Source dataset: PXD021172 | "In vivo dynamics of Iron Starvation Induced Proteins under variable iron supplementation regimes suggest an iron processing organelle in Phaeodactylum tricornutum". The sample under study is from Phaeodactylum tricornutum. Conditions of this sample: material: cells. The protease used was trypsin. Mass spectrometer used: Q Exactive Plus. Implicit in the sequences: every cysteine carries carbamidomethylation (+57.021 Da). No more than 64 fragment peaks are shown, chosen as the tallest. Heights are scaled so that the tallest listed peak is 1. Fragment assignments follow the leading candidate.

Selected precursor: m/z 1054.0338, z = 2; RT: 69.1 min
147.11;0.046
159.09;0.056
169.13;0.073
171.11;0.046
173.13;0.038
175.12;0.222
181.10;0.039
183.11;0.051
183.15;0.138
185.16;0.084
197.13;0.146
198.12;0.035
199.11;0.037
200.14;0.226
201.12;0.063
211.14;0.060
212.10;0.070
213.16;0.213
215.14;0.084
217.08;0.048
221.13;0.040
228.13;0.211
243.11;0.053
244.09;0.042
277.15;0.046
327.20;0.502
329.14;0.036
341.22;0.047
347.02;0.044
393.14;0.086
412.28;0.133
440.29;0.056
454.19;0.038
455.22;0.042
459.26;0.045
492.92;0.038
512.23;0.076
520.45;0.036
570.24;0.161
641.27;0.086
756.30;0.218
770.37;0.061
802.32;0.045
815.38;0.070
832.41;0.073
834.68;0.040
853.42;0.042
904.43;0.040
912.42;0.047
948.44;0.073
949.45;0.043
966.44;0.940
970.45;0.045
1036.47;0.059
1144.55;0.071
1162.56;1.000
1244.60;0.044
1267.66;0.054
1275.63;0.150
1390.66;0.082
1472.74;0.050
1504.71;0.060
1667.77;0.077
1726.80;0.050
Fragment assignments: y(1) (147.11), y(4) (512.23), y(5) (641.27), y(6) (756.30), y(8) (966.44), y(10) (1162.56), y(11) (1275.63), y(12) (1390.66), y(13) (1504.71), y(14) (1667.77), b(2) (213.16), b(3) (327.20), b(4) (440.29), b(7) (832.41), y(8)-H2O (948.44), y(10)-H2O (1144.55), b(7)-NH3 (815.38), a(2) (185.16), int PV-CO (169.13), int IP-CO (183.15), int PV (197.13), int LN-CO (200.14), int IP (211.14), int LN (228.13), int IY (277.15), int LNI (341.22), int YND (393.14), int PIDED (570.24)
Top hit: VLNIYNDIPVPIDEDSYK
Reliability: 99%
Modified residues: none
Theoretical neutral mass: 2106.0521 Da
Precursor mass error: +0.4 ppm
Share of listed intensity explained: 72%
Protein: Glutamate--cysteine ligase (PTTT1_LOCUS39029, A0A8J9SEU7)
Organism: Phaeodactylum tricornutum
Observed mass: 2106.053 Da